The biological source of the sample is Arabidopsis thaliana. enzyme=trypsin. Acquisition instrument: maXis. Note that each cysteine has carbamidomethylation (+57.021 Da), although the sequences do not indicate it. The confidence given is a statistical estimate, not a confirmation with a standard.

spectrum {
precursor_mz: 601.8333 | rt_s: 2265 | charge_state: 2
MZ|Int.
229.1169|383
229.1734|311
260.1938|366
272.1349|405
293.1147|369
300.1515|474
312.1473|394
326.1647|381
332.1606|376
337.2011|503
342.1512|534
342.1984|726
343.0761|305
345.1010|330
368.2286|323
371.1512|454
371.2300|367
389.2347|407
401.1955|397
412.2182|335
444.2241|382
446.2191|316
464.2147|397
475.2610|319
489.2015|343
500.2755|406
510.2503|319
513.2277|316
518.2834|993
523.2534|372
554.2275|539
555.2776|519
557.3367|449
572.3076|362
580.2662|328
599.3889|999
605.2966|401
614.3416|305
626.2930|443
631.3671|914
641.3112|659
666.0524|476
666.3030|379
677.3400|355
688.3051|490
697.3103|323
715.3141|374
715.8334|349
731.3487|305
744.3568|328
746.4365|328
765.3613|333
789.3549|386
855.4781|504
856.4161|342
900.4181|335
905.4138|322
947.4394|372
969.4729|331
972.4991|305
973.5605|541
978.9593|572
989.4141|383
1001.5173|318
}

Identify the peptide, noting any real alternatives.
QTTQLLEELK (confidence 0.99)

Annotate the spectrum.
260.1938 [y2], 389.2347 [y3], 518.2834 [y4], 631.3671 [y5], 973.5605 [y8], 572.3076 [b5], 371.2300 [y3-H2O], 500.2755 [y4-H2O], 614.3416 [y5-NH3], 855.4781 [y7-NH3], 555.2776 [b5-NH3]

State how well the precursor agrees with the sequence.
Since the calculated m/z is 601.8350, the error works out to -2.8 ppm.

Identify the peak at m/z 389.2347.
That's y3 at m/z 389.2347, in other words the last 3 residues (ELK), charge 1+.

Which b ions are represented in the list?
b5.